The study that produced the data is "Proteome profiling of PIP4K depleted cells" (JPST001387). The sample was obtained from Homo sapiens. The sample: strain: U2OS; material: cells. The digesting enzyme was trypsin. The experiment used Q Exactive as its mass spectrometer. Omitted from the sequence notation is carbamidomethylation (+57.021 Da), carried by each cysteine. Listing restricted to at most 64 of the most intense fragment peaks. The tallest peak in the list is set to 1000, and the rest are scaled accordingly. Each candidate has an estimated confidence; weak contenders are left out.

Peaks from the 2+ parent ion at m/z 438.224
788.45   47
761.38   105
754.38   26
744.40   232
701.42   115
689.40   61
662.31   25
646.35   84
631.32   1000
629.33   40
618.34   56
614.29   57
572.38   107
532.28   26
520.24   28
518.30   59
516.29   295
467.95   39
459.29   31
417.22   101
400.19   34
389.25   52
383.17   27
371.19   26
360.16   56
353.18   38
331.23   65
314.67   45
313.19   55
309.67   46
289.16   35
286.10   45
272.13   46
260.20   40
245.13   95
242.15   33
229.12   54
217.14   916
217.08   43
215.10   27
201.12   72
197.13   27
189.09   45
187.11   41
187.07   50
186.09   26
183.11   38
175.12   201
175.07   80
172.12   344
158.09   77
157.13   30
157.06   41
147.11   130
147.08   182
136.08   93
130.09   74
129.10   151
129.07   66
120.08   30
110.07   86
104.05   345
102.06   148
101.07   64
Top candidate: MIDVQNR - confident, 99%
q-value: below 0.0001 | Protein: GDP-L-fucose synthase (GFUS, Q13630) | Protein positions: 149-155
Interpreted peaks: 175.12 is y1 +R, 289.16 is y2 +N, 417.22 is y3 +Q, 516.29 is y4 +V, 631.32 is y5 +D, 744.40 is y6 +I, 245.13 is b2 +MI, 360.16 is b3 +D, 158.09 is y1-NH3, 272.13 is y2-NH3, 400.19 is y3-NH3, 614.29 is y5-NH3, 217.14 is a2, 187.11 is internal-DV-CO, 201.12 is internal-ID-CO, 215.10 is internal-DV, 229.12 is internal-ID, 101.07 is Q immonium, 104.05 is M immonium